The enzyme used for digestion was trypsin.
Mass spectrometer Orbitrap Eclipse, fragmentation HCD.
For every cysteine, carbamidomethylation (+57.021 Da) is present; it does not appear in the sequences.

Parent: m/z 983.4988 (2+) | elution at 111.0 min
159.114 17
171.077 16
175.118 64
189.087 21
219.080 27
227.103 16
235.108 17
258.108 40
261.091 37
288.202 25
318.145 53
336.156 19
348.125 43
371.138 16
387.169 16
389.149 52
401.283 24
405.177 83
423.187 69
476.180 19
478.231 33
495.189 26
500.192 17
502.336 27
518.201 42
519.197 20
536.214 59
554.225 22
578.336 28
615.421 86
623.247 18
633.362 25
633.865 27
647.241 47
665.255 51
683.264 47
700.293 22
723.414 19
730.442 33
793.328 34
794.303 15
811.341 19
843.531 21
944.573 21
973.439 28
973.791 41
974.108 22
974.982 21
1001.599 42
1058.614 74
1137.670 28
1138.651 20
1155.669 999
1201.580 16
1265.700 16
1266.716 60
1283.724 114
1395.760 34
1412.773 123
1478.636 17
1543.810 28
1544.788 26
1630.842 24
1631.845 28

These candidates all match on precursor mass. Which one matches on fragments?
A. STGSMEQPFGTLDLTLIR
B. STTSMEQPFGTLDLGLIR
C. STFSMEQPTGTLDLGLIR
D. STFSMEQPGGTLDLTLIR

Option D: STFSMEQPGGTLDLTLIR.

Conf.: 0.99
Annotation: 171.077 is b2-H2O, 175.118 is y1, 189.087 is b2, 219.080 is SM internal, 235.108 is FS internal, 258.108 is EQ internal, 261.091 is ME internal, 288.202 is y2, 318.145 is b3-H2O, 336.156 is b3, 371.138 is MEQ-H2O internal, 389.149 is MEQ internal, 401.283 is y3, 405.177 is b4-H2O, 423.187 is b4, 476.180 is SMEQ internal, 495.189 is FSME internal, 502.336 is y4, 536.214 is b5-H2O, 554.225 is b5, 578.336 is y11²⁺, 615.421 is y5, 633.362 is y12-H2O²⁺, 633.865 is y12-NH3²⁺, 665.255 is b6-H2O, 683.264 is b6, 730.442 is y6, 793.328 is b7-H2O, 794.303 is b7-NH3, 843.531 is y7, 944.573 is y8, 974.982 is parent-NH3²⁺, 1001.599 is y9, 1058.614 is y10, 1137.670 is y11-H2O, 1138.651 is y11-NH3, 1155.669 is y11, 1265.700 is y12-H2O, 1266.716 is y12-NH3, 1283.724 is y12, 1395.760 is y13-NH3, 1412.773 is y13, 1543.810 is y14, 1630.842 is y15, 1631.845 is y15 13C